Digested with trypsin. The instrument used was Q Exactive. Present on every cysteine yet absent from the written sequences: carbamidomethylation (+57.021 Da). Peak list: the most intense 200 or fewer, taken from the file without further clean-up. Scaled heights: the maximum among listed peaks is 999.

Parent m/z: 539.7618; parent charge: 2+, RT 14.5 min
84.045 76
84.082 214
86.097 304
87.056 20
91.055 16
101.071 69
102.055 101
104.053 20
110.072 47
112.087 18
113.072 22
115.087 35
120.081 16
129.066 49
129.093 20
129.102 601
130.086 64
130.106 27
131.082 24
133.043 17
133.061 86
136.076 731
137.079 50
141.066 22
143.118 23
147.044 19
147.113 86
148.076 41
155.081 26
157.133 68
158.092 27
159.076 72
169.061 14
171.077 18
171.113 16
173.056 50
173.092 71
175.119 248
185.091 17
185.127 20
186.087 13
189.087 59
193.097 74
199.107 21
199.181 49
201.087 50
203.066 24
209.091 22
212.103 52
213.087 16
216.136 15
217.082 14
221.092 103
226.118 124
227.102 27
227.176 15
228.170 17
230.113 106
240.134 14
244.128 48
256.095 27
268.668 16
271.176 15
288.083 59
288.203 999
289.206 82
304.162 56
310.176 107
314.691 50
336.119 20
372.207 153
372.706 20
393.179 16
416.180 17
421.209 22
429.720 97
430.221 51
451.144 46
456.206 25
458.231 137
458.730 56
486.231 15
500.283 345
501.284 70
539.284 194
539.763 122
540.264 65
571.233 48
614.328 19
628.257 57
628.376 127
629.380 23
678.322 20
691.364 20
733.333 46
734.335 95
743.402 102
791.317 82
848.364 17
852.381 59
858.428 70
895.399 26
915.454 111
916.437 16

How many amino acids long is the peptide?
It has 9 residues.

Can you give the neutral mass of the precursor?
Subtract 1.00728 from the m/z and multiply the result by 2: 1077.509 Da.

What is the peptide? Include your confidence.
YGN[+0.9840]DKPDLR (confident, 99%)

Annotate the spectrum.
175.119 y1, 288.203 y2, 500.283 y4, 628.376 y5, 314.691 y5^2, 743.402 y6, 372.207 y6^2, 858.428 y7, 429.720 y7^2, 915.454 y8, 458.231 y8^2, 221.092 b2, 336.119 b3, 451.144 b4, 791.317 b7, 158.092 y1-17, 271.176 y2-17, 421.209 y7-17^2, 193.097 a2, 539.763 parent^2, 173.056 int. GN[+0.9840], 185.091 int. PD-28, 213.087 int. PD, 216.136 int. DK-28, 244.128 int. DK, 288.083 int. GN[+0.9840]D, 416.180 int. GN[+0.9840]DK, 456.206 int. N[+0.9840]DKP, 84.082 immonium K-17, 86.097 immonium L/I, 112.087 immonium R-17, 136.076 immonium Y, 137.079 immonium Y 13C, 289.206 y2 13C, 372.706 y6^2 13C, 430.221 y7^2 13C, 458.730 y8^2 13C, 501.284 y4 13C, 540.264 parent^2 13C, 629.380 y5 13C

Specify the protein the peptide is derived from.
Aspartate--tRNA(Asp/Asn) ligase (aspS, Q1D3C3), residues 290 to 298.